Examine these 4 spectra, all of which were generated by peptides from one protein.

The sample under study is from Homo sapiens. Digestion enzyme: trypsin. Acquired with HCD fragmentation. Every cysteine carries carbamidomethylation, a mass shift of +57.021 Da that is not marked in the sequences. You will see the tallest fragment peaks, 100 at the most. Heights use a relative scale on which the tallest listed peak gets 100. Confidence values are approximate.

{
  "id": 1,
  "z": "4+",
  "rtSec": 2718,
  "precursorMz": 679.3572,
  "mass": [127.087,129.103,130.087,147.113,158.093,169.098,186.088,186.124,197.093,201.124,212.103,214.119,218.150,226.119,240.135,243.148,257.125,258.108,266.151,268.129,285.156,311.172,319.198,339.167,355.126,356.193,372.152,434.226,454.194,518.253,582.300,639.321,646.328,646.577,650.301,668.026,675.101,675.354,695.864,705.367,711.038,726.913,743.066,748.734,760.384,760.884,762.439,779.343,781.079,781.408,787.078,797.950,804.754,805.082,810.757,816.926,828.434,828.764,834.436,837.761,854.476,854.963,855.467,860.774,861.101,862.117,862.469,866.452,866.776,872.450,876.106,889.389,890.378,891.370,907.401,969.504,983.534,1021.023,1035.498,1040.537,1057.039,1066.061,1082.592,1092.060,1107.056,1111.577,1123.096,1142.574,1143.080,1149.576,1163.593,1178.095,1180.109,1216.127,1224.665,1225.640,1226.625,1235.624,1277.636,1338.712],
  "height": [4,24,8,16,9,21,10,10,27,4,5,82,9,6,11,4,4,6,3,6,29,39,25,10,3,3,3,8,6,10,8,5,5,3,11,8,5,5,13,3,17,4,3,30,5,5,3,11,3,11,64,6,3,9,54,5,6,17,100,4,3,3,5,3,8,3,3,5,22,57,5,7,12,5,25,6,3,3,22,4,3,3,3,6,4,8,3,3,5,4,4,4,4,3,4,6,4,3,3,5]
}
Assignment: VNAADIENRVLELNKKQESEDTAK, probability 99%
Annotation:
834.436: y22+++
214.119: b2+
787.078: y20+++
872.450: y23+++
810.757: y21+++
748.734: y19+++
285.156: b3+
197.093: b2-NH3+
907.401: y8+
319.198: y3+
129.103: y1-H2O+
1035.498: y9+
711.038: y18+++
147.113: y1+
695.864: y12++
890.378: y8-NH3+
779.343: y7+
650.301: y6+
186.088: internal-NA
186.124: a2+
339.167: b4-NH3+
518.253: y9++
158.093: internal-NA-CO
218.150: y2+
668.026: y17+++
434.226: y4+
130.087: y1-NH3+
582.300: y10++
889.389: y8-H2O+
268.129: b3-NH3+
454.194: b5-NH3+
258.108: internal-QE
816.926: y14++
760.884: y13++ isotope
639.321: y11++
675.101: precursor-NH3++++
760.384: y13++
675.354: precursor-NH3++++ isotope
257.125: internal-NAA
243.148: internal-NK
1163.593: y10+
201.124: y2-NH3+
1180.109: y20++
372.152: internal-NAAD
1277.636: y11+
1066.061: y18++
356.193: b4+

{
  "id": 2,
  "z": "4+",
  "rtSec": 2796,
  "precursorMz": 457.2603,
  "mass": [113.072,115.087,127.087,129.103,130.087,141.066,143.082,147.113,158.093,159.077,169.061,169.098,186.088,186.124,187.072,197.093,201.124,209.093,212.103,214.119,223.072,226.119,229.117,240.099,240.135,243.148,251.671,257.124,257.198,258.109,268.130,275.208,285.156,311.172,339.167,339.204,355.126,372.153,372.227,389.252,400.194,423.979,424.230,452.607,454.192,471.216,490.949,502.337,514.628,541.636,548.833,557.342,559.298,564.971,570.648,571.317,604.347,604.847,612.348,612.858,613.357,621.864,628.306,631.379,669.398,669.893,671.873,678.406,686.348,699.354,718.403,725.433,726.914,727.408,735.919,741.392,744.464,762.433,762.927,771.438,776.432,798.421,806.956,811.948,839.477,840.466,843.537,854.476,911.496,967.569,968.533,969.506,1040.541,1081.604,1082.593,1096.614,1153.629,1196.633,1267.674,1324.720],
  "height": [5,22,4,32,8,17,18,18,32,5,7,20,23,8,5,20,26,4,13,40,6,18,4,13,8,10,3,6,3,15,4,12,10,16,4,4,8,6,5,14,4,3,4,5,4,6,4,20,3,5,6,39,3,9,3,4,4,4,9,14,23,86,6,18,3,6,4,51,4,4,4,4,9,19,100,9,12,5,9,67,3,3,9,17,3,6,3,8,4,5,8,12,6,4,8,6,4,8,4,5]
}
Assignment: VNAADIENRVLELNKK, probability 99%
Annotation:
735.919: y12++
621.864: y10++
771.438: y13++
678.406: y11++
214.119: b2+
557.342: y9++
158.093: internal-NA-CO
129.103: y1-H2O+
201.124: internal-DI-CO
186.088: internal-NA
115.087: internal-AA-CO
197.093: b2-NH3+
502.337: y4+
727.408: y12-NH3++
631.379: y5+
147.113: y1+
143.082: internal-AA
258.109: internal-AAD
389.252: y3+
612.858: y10-H2O++
275.208: y2+
744.464: y6+
243.148: internal-NK
285.156: b3+
762.927: y13-NH3++
806.956: y14++
726.914: y12-H2O++
130.087: y1-NH3+
186.124: a2+
840.466: b15++
669.893: y11-NH3++
471.216: b5+
257.124: internal-NAA
372.153: internal-NAAD
548.833: y9-NH3++
452.607: y11+++
187.072: internal-AD
762.433: y13-H2O++
159.077: internal-AD-CO
372.227: y3-NH3+
400.194: internal-ENR
339.167: b4-NH3+
454.192: b5-NH3+
490.949: y12+++
229.117: internal-DI
268.130: b3-NH3+
257.198: y2-H2O+
514.628: y13+++
251.671: y4++
669.398: y11-H2O++
843.537: y7+

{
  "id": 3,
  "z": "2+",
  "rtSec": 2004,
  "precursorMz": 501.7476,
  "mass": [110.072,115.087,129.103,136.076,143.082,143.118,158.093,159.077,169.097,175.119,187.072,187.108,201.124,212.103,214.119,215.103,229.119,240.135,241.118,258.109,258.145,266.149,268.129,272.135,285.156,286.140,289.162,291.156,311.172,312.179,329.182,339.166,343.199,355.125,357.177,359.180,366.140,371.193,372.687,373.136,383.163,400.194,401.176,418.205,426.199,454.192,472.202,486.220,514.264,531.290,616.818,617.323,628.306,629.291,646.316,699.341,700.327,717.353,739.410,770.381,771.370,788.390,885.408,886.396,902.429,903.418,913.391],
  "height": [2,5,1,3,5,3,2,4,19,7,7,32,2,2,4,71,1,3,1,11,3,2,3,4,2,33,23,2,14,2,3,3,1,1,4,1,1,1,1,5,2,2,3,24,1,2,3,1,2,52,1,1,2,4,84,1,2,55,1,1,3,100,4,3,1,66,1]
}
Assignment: VN(+0.98)AADIENR, probability 99%
Annotation:
788.390: y7+
646.316: y5+
215.103: b2+
903.418: y8+
717.353: y6+
531.290: y4+
286.140: b3+
187.108: a2+
418.205: y3+
289.162: y2+
258.109: internal-N(+0.98)AA
175.119: y1+
187.072: internal-N(+0.98)A
143.082: internal-AA
373.136: internal-N(+0.98)AAD
115.087: internal-AA-CO
272.135: y2-NH3+
885.408: y8-H2O+
159.077: internal-N(+0.98)A-CO
629.291: y5-NH3+
357.177: b4+
886.396: y8-NH3+
771.370: y7-NH3+
401.176: y3-NH3+
472.202: b5+
268.129: b3-H2O+
339.166: b4-H2O+
258.145: a3+
329.182: a4+
454.192: b5-H2O+
201.124: internal-DI-CO
514.264: y4-NH3+
158.093: y1-NH3+
700.327: y6-NH3+
400.194: y3-H2O+
266.149: y4++
628.306: y5-H2O+
699.341: y6-H2O+
359.180: y6++
229.119: internal-DI
770.381: y7-H2O+
371.193: internal-AADI

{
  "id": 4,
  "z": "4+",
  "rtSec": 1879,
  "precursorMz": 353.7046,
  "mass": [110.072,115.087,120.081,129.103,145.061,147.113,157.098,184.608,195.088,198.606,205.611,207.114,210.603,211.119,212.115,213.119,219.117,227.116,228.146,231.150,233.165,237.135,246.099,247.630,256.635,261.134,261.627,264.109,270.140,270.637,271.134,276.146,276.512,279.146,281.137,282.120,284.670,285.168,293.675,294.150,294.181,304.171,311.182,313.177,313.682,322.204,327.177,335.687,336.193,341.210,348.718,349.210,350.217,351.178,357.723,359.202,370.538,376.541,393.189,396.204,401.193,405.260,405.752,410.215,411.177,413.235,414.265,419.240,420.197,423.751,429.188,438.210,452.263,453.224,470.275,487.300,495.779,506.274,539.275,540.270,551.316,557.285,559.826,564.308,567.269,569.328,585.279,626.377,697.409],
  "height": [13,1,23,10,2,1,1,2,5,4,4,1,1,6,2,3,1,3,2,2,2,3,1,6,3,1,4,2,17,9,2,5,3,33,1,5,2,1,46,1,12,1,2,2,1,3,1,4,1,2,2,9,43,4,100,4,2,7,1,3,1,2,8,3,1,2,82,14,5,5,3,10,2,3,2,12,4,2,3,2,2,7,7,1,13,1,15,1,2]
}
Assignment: GVHGSFLARPSRK, probability 99%
Annotation:
357.723: y6++
414.265: y7++
120.081: imm. F
585.279: b6+
419.240: y11+++
567.269: b6-H2O+
110.072: imm. H
487.300: y4+
438.210: b5+
129.103: a2+
349.210: y6-NH3++
405.752: y7-NH3++
557.285: a6+
559.826: y10++
420.197: b5-H2O+
195.088: internal-HG
276.146: b3-H2O+
282.120: internal-HGS
351.178: b4+
276.512: y7+++
429.188: internal-HGSF
410.215: a5+
322.204: y5++
237.135: internal-VH
228.146: internal-AR
697.409: y6-NH3+
470.275: y4-NH3+
348.718: y6-H2O++
264.109: internal-HGS-H2O
145.061: internal-GS
405.260: y7-H2O++
370.538: b11+++
452.263: y12+++
551.316: y10-NH3++
210.603: b5-H2O++
626.377: y5-NH3+
157.098: b2+
147.113: y1+

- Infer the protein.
  Tyrosine-protein phosphatase non-receptor type 6 (PTPN6, P29350).

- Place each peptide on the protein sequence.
  GVHGSFLARPSRK (22-34), VNAADIENR (218-226), VNAADIENRVLELNKK (218-233), VNAADIENRVLELNKKQESEDTAK (218-241).

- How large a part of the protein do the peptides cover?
  6% coverage, from 37 of 595 residues.